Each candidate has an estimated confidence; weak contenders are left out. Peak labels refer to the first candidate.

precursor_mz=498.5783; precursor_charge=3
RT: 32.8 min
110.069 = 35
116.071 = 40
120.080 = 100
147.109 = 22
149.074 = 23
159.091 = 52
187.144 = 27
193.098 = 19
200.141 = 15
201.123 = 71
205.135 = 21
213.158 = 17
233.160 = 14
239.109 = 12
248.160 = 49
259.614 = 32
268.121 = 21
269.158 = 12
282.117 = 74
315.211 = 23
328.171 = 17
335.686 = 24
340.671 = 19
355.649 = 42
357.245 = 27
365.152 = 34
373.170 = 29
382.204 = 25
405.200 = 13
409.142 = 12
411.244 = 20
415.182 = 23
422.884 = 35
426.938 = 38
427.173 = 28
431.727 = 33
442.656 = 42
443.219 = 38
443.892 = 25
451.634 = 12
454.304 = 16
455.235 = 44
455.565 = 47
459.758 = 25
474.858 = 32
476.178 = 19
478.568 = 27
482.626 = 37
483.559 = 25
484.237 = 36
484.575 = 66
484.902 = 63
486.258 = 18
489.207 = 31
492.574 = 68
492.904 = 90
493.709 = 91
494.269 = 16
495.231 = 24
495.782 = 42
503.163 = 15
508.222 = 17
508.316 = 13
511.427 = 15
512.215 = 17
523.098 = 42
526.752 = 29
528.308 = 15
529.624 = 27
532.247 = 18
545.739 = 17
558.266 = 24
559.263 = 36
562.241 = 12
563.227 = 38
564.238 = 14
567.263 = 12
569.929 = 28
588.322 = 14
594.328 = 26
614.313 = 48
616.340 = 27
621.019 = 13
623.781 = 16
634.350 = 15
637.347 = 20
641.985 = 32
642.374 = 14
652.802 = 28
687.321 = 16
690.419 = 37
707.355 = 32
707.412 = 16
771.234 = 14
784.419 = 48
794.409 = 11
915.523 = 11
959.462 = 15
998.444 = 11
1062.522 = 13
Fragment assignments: -
Candidate peptides: no reliable match
Neutral mass: 1492.713 Da

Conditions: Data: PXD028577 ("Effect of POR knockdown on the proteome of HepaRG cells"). Sample organism: Homo sapiens. Sample conditions: strain: HepaRG; material: differentiated HepaRG cells; genotype: vector control. Digestion of the proteins employed trypsin. Recorded on 6550 iFunnel Q-TOF LC/MS.